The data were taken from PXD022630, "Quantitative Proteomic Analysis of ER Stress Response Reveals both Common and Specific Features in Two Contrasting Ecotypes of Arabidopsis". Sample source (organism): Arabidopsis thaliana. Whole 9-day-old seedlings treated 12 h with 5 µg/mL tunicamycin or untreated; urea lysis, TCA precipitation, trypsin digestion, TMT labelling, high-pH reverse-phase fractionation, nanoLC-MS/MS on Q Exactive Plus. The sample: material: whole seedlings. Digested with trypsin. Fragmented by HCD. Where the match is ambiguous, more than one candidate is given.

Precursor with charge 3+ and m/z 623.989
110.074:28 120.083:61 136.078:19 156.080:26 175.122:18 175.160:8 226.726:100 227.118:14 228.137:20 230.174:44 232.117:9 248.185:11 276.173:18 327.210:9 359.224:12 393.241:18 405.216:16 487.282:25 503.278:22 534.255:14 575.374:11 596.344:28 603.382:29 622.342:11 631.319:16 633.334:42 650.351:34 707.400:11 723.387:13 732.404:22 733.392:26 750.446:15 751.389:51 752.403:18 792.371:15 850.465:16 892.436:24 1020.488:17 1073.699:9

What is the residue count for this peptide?
It has 14 residues.

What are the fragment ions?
{"immonium F": 120.083, "b5": 751.389, "cleaved tag": 230.174, "y5": 633.334, "b4": 650.351, "b5-H2O": 733.392, "y7": 892.436, "y6": 732.404, "b3": 503.278, "internal-VQ": 228.137, "y2": 276.173, "b5 isotope": 752.403, "y1": 175.122, "y8": 1020.488, "y3": 405.216, "b6": 850.465, "y4": 534.255, "b1": 359.224}

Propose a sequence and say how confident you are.
  [TMT6plex]-ESGFTVQC[Carbamidomethyl]VVEETR 99%

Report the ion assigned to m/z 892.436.
The annotation at m/z 892.436 is y7, which stands for the last 7 residues (CVVEETR), charge 1+.

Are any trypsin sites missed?
Missed cleavages: none.

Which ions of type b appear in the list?
b1, b3, b4, b5 and b6.

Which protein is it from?
Aspartate--tRNA ligase 1, cytoplasmic (At4g26870, Q8H104), residues 110 to 123; number of other genes with the same peptide: 3.